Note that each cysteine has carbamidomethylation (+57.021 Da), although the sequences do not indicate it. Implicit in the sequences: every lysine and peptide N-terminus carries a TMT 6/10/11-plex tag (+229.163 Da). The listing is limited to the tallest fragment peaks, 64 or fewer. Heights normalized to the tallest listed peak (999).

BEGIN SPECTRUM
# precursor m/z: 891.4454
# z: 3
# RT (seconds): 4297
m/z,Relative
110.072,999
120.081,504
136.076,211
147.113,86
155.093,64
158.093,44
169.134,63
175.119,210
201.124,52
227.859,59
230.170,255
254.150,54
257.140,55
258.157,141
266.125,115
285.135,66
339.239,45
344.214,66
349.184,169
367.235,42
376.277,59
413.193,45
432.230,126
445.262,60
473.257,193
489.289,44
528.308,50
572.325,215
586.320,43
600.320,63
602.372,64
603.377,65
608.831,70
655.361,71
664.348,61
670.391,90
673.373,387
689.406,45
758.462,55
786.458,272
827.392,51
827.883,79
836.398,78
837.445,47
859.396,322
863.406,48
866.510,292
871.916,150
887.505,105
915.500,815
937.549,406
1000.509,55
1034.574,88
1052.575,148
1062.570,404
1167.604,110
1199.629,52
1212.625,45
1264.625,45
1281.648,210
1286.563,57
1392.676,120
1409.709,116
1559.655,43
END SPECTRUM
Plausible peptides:
1) NEVTLEFHQNDDAPVGLLEM[Oxidation]R (99%)
Modifications: oxidation on M20; Monoisotopic mass: 2671.3115 Da; Mass error: +1.1 ppm; Intensity explained: 78%; Backbone bonds with an ion: 12 of 20; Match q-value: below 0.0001; Organism: Drosophila melanogaster; Order not shown by the fragments: N10-D12, P14-M20
Matched peaks: y1 at 175.119, b1 at 344.214, b2 at 473.257, b3 at 572.325, b4 at 673.373, b5 at 786.458, b6 at 915.500, b7 at 1062.570, b8 at 1199.629, b8++ at 600.320, b9++ at 664.348, b12++ at 836.398, b13++ at 871.916, y1-NH3 at 158.093, y2-CH4SO at 258.157, y6-CH4SO at 670.391, y8-CH4SO at 866.510, y9-CH4SO at 937.549, y10-CH4SO at 1052.575, y11-CH4SO at 1167.604, y12-CH4SO at 1281.648, y13-CH4SO at 1409.709, b4-H2O at 655.361, b12-H2O++ at 827.392, b12-NH3++ at 827.883, b13-NH3++ at 863.406, a2 at 445.262, a5 at 758.462, a6 at 887.505, a7 at 1034.574, VT internal at 201.124, PVG internal at 254.150, FH-CO internal at 257.140, HQ internal at 266.125, FH internal at 285.135, PVGL internal at 367.235, FHQ internal at 413.193, imm(H) at 110.072, imm(F) at 120.081, cleaved tag at 230.170

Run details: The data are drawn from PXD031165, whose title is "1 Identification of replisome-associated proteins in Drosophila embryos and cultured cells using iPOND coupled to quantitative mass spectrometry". The biological material was derived from Drosophila melanogaster. Experimental condition: extract: iPOND streptavidin pull-down of EdU-labelled nascent chromatin; multiplexed conditions: EdU pulse and thymidine chase replicates. Protein digestion was performed with trypsin. Fragmented using HCD.